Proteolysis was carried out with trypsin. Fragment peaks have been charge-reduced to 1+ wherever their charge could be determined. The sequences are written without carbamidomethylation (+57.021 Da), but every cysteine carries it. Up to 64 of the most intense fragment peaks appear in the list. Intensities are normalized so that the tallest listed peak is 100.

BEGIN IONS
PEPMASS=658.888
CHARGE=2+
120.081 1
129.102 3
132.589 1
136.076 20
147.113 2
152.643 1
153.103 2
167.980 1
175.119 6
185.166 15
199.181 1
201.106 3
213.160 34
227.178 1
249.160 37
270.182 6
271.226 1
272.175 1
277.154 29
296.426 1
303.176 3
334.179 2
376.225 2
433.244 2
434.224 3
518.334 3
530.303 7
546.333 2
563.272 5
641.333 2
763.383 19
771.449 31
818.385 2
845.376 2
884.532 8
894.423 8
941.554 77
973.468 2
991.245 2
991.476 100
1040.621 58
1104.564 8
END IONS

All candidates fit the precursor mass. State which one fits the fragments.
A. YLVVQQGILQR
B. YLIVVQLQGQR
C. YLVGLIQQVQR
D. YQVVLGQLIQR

The answer is YLVGLIQQVQR, option C. A count of matched b and y ions gives 6 for A, 4 for B, 11 for C and 2 for D.

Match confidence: 0.99
Peak annotations: 175.119 (y1), 303.176 (y2), 530.303 (y4), 771.449 (y6), 884.532 (y7), 941.554 (y8), 1040.621 (y9), 277.154 (b2), 376.225 (b3), 433.244 (b4), 546.333 (b5), 641.333 (y5-NH3), 249.160 (a2), 518.334 (a5), 185.166 (internal LV-CO), 199.181 (internal LI-CO), 213.160 (internal LV), 227.178 (internal LI), 270.182 (internal LVG), 136.076 (imm. Y)